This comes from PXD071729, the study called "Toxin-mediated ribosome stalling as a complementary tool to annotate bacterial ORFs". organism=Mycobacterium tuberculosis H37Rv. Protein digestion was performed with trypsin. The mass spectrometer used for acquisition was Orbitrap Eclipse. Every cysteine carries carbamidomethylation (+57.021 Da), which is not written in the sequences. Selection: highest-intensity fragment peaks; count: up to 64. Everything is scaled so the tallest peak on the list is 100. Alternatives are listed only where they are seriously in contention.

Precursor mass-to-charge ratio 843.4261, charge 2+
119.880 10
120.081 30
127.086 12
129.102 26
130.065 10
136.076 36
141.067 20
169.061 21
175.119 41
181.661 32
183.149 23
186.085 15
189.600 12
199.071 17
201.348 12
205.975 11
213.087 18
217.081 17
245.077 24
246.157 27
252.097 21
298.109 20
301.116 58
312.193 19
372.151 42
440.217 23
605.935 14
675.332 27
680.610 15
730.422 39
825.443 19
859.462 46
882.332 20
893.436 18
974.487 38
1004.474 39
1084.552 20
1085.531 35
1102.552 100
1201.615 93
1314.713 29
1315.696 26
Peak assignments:
ion	m/z
y1	175.12
y2	246.16
y7	730.42
y8	859.46
y9	974.49
y10	1102.55
y11	1201.62
y12	1314.71
b3	301.12
b4	372.15
y10-H2O	1084.55
y10-NH3	1085.53
internal DE-CO	217.08
internal DE	245.08
Plausible peptides:
#1 DGQALVQDEGSQLVAR (prob. 99%)
Modifications: none
Calculated mass: 1684.8380 Da
Error: -0.2 ppm
Share of listed intensity explained: 52%
Order not fixed by the main ion series: D1-Q3, G10-V14